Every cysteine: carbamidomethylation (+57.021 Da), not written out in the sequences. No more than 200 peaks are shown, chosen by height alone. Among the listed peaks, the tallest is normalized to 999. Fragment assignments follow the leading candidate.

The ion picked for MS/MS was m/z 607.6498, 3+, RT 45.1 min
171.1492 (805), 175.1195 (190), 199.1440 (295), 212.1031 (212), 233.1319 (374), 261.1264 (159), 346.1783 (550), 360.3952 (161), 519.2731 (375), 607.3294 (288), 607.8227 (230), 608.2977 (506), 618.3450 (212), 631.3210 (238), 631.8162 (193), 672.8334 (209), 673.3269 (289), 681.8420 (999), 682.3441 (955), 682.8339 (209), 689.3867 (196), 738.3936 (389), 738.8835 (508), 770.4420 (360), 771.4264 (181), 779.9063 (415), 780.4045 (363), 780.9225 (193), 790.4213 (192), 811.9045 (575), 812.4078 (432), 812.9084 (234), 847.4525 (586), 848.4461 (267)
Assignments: 171.1492 -> a2, 175.1195 -> y1, 199.1440 -> b2, 233.1319 -> internal M(+15.99)I-CO, 261.1264 -> internal M(+15.99)I, 346.1783 -> b3, 519.2731 -> y4, 618.3450 -> y5, 631.3210 -> y12^2, 672.8334 -> y13-H2O^2, 673.3269 -> y13-NH3^2, 681.8420 -> y13^2, 682.3441 -> y13^2+i, 689.3867 -> y6, 738.3936 -> y14^2, 779.9063 -> y15-CH4SO^2, 780.4045 -> y15-CH4SO^2+i, 790.4213 -> y7, 811.9045 -> y15^2, 812.4078 -> y15^2+i, 812.9084 -> y15^2+2i, 847.4525 -> y8
Peptide: VVM(+15.99)ITGDNKGTAVAICR [99%]
Mods: oxidation on M3 | Theoretical neutral mass: 1819.9284 Da | Matched intensity: 73% | Backbone bonds with an ion: 10 of 16 | Taxon: Mus musculus | Precursor neutral mass: 1819.928 Da | Order not shown by the fragments: G6-K9, A14-C16

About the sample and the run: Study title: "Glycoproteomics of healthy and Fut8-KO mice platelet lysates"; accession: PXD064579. In terms of species, the sample is from Mus musculus. Peptides were produced with trypsin as the protease. Instrument = Orbitrap Exploris 480; fragmentation = HCD.